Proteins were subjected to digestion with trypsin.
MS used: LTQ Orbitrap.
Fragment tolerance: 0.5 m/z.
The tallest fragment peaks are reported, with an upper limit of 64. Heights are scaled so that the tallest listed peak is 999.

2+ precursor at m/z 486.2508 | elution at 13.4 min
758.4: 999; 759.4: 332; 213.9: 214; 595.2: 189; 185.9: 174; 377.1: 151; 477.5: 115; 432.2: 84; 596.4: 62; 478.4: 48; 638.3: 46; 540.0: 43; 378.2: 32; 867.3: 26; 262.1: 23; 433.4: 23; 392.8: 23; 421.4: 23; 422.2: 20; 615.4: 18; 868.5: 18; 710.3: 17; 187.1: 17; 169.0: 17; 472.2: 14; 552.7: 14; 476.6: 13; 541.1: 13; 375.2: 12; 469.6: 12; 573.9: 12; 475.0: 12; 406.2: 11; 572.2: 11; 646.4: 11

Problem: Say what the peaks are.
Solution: 262.1 (y2 +SR), 375.2 (y3 +L), 432.2 (y4 +G), 595.2 (y5 +Y), 758.4 (y6 +Y), 213.9 (b2 +NV), 377.1 (b3 +Y), 710.3 (b6 +YGL), 185.9 (a2), 378.2 (b3 iso1), 433.4 (y4 iso1), 596.4 (y5 iso1), 759.4 (y6 iso1)

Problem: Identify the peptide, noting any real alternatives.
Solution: NVYYGLSR
Match confidence: 0.99
Alternatives: none close

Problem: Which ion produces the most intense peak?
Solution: Assignment for m/z 758.4: y6, i.e. the last 6 residues (YYGLSR), charge 1+.

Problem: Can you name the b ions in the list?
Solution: b2, b3 and b6.

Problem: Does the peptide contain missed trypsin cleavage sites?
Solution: It has none.

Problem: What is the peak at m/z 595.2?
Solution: That peak, m/z 595.2, is y5: the last 5 residues (YGLSR), charge 1+.